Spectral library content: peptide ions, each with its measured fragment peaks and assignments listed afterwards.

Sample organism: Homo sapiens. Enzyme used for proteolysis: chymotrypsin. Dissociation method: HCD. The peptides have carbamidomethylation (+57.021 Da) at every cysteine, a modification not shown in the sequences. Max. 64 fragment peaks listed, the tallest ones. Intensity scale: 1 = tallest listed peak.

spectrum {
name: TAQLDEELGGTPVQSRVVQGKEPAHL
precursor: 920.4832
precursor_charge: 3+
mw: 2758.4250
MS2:
173.093   0.13 "b2"; 200.104   0.04 "int. AQ"
214.156   0.05 "int. QL-CO"; 242.152   0.05 "int. QL"
245.079   0.03 "int. DE"; 269.163   0.15 "y2"
301.153   0.39 "b3"; 340.153   0.04
357.180   0.08 "int. QLD"; 374.122   0.04 "int. DEE"
386.243   0.04 "a4"; 414.238   0.12 "b4"
437.254   0.31 "y4"; 469.197   0.03
487.208   0.05 "int. LDEE"; 511.255   0.04 "b5-H2O"
529.266   0.10 "b5"; 548.287   0.04 "y5-H2O"
566.298   0.06 "y5"; 598.241   0.04
615.267   0.03; 640.299   0.05 "b6-H2O"
658.310   0.07 "b6"; 660.878   0.05 "y12^2+"
724.908   0.06 "y13^2+"; 751.416   0.05 "y7"
757.421   0.04; 769.343   0.06 "b7-H2O"
787.353   0.13 "b7"; 822.969   0.38 "y15^2+"
836.958   0.03; 851.458   0.04
857.124   0.10; 857.458   0.18
863.128   0.04 "y24^3+"; 863.461   0.07 "y24^3+ isotope"
864.969   0.09; 873.494   0.09 "y16^2+"
879.475   0.03 "y8"; 882.427   0.04 "b8-H2O"
893.499   0.03 "y17-NH3^2+"; 900.439   0.07 "b8"
902.005   0.30 "y17^2+"; 914.487   0.03 "parent-H2O^3+"
930.516   1.00 "y18^2+"; 957.460   0.03 "b9"
978.052   0.03 "y19-H2O^2+"; 978.549   0.07 "y9"
987.058   0.49 "y19^2+"; 1042.573   0.05 "y20-H2O^2+"
1051.055   0.03; 1051.579   0.29 "y20^2+"
1107.096   0.06 "y21-H2O^2+"; 1116.101   0.24 "y21^2+"
1164.610   0.06 "y22-H2O^2+"; 1165.110   0.11 "y22-NH3^2+"
1173.615   0.47 "y22^2+"; 1221.151   0.03 "y23-H2O^2+"
1221.653   0.05 "y23-NH3^2+"; 1230.157   0.29 "y23^2+"
1285.677   0.04 "y24-NH3^2+"; 1294.187   0.03 "y24^2+"
1294.693   0.05 "y24^2+ isotope"; 1423.776   0.04
}
Confidence: secure

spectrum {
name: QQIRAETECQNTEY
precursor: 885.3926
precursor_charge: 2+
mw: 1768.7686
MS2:
182.082   0.11 "y1"; 198.088   0.12 "int. NT-H2O"
203.103   0.15 "int. ET-CO"; 216.099   0.28 "int. NT"
231.098   0.38 "int. ET"; 240.099   0.11 "b2-NH3"
247.109   0.10; 257.125   0.18 "b2"
289.098   0.19 "int. CQ"; 293.114   0.50 "y2-H2O"
311.125   0.10 "y2"; 327.131   0.21
357.178   0.11; 403.141   0.14 "int. CQN"
508.206   0.11 "y4-H2O"; 526.312   0.16 "b4"
597.349   0.10 "b5"; 613.785   0.20 "b10-H2O^2+"
615.221   0.12; 622.791   0.13 "b10^2+"
633.232   0.14; 662.294   0.11
668.828   0.10; 669.329   0.19
670.807   0.32 "b11-H2O^2+"; 679.812   0.19 "b11^2+"
699.325   0.10; 703.813   0.13
709.365   0.39 "b6-NH3"; 712.325   0.29
712.820   0.47; 721.331   0.47 "b12-H2O^2+"
726.392   0.54 "b6"; 727.329   0.23
730.336   0.27 "b12^2+"; 763.343   0.12
763.839   0.14; 772.350   0.10
776.847   0.13; 777.341   0.24
785.852   0.31 "b13-H2O^2+"; 810.413   0.27 "b7-NH3"
827.440   0.35 "b7"; 842.356   0.14
859.367   0.13; 867.878   0.28
868.333   0.10; 876.389   0.45 "parent-H2O^2+"
928.488   0.12 "a8"; 938.470   0.12 "b8-H2O"
939.456   0.69 "b8-NH3"; 956.483   1.00 "b8"
1025.504   0.13; 1099.488   0.29 "b9-NH3"
1116.514   0.59 "b9"; 1216.578   0.26 "a10"
1222.556   0.15; 1227.548   0.34 "b10-NH3"
1244.573   0.83 "b10"; 1330.621   0.10 "a11"
1341.590   0.22 "b11-NH3"; 1358.616   0.48 "b11"
1459.664   0.18 "b12"; 1513.662   0.13 "y12"
}
Confidence: secure

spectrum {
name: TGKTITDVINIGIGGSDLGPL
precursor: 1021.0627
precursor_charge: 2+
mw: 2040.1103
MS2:
178.311   0.03; 183.150   0.03
201.124   0.03; 228.135   0.03 "int. IN"
229.155   1.00 "y2"; 268.166   0.03 "y3-H2O"
286.177   0.27 "y3"; 317.110   0.03 "int. GGSD"
339.204   0.05; 388.220   0.03 "b4"
399.261   0.06 "y4"; 402.200   0.03
412.184   0.03; 430.195   0.09
469.206   0.06; 483.294   0.04 "b5-H2O"
487.216   0.12; 501.305   0.07 "b5"
572.306   0.03; 582.290   0.06
600.301   0.09; 602.353   0.04 "b6"
639.311   0.05; 656.364   0.03
657.322   0.07; 697.353   0.04 "y8-H2O"
714.345   0.04; 715.364   0.20 "y8"
717.380   0.08 "b7"; 798.438   0.06 "b8-H2O"
816.449   0.15 "b8"; 821.938   0.04 "b17^2+"
827.428   0.04; 828.446   0.04 "y9"
850.397   0.03; 867.458   0.04 "y10-H2O"
885.470   0.35 "y10"; 911.522   0.07 "b9-H2O"
929.533   0.21 "b9"; 959.464   0.03
998.555   0.09 "y11"; 1026.552   0.03 "b10-NH3"
1043.576   0.15 "b10"; 1112.598   0.10 "y12"
1128.664   0.03 "a11"; 1132.561   0.03
1138.649   0.06 "b11-H2O"; 1139.638   0.06 "b11-NH3"
1146.546   0.03; 1156.661   0.31 "b11"
1160.562   0.05; 1213.682   0.10 "b12"
1225.686   0.03 "y13"; 1309.745   0.03 "b13-NH3"
1326.766   0.16 "b13"; 1383.787   0.03 "b14"
1387.691   0.03; 1388.694   0.03
1444.711   0.03; 1501.733   0.05
1527.840   0.03 "b16"; 1642.868   0.06 "b17"
1755.953   0.08 "b18"; 1812.975   0.10 "b19"
}
Confidence: secure

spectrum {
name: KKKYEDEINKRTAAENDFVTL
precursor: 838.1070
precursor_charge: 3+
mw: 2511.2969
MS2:
173.129   0.02 "int. VT-CO"; 187.145   0.05
201.124   0.08 "int. VT"; 215.140   0.07 "y2-H2O"
233.150   0.67 "y2"; 257.198   0.05 "b2"
332.219   0.03 "y3"; 385.293   0.02 "b3"
517.781   0.04 "b8^2+"; 672.679   0.03
673.010   0.06; 678.682   0.42
711.705   0.03; 712.368   0.05
712.699   0.09; 718.373   0.23
721.702   0.04; 722.032   0.13
727.705   0.38; 745.391   0.03
745.722   0.05; 751.396   0.08
754.724   0.03; 755.055   0.08
760.728   0.22; 779.741   0.05
782.734   0.02; 788.407   0.08
788.740   0.14; 792.427   0.08 "b6"
794.411   0.17; 802.944   0.02 "b13^2+"
826.435   0.03; 832.105   0.07 "parent-H2O^3+"
832.440   0.11 "parent-NH3^3+"; 889.423   0.03
902.984   0.06 "b15^2+"; 921.470   0.03 "b7"
953.472   0.02; 953.972   0.03
960.006   0.05 "b16^2+"; 962.957   0.03
1008.513   0.04 "b17-H2O^2+"; 1009.011   0.07 "b17-NH3^2+"
1012.492   0.06; 1017.519   0.47 "b17^2+"
1027.007   0.03; 1034.552   0.03 "b8"
1044.546   0.02; 1068.044   0.04
1076.540   0.05; 1077.050   0.12
1082.048   0.05 "b18-H2O^2+"; 1082.545   0.11 "b18-NH3^2+"
1091.053   0.78 "b18^2+"; 1118.076   0.04
1126.590   0.14; 1128.565   0.06 "y19^2+"
1131.582   0.06; 1132.079   0.16 "b19-NH3^2+"
1140.587   1.00 "b19^2+"; 1182.106   0.05 "b20-H2O^2+"
1191.111   0.07 "b20^2+"; 1246.620   0.02
}
Confidence: secure